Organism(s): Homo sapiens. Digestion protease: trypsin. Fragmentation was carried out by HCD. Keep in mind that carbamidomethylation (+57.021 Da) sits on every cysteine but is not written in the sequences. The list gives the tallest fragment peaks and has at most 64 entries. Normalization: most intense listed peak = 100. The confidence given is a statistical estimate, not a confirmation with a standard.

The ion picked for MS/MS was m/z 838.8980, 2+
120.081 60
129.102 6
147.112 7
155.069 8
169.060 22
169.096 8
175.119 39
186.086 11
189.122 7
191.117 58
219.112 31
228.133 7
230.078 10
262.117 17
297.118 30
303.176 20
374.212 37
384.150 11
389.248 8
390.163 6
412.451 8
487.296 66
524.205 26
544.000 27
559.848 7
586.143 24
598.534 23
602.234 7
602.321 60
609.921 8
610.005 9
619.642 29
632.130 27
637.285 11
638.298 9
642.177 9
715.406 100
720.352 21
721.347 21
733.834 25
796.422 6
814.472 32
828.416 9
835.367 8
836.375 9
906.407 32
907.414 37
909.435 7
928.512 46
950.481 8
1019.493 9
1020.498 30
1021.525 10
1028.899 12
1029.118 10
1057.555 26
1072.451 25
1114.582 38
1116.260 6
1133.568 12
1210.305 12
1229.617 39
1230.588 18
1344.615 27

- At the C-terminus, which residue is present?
  R, arginine.

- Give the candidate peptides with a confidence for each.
  #1 AFNDN[Deamidated]GENVLDLAQR - very high

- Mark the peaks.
  - 715.406: y6
- 487.296: y4
- 120.081: imm. F
- 602.321: y5
- 191.117: a2
- 928.512: y8
- 1229.617: y11
- 175.119: y1
- 1114.582: y10
- 374.212: y3
- 814.472: y7
- 219.112: b2
- 1344.615: y12
- 1057.555: y9
- 303.176: y2
- 262.117: int(FN)
- 230.078: int(ND)

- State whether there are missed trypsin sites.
  None were missed.

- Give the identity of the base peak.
  The annotation at m/z 715.406 is y6, which stands for the last 6 residues (LDLAQR), charge 1+.

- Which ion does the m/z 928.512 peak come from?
  mz=928.512; ion=y8; description=the last 8 residues (NVLDLAQR), charge 1+

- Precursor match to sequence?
  Against the calculated m/z of 838.8974, the error is +0.8 ppm.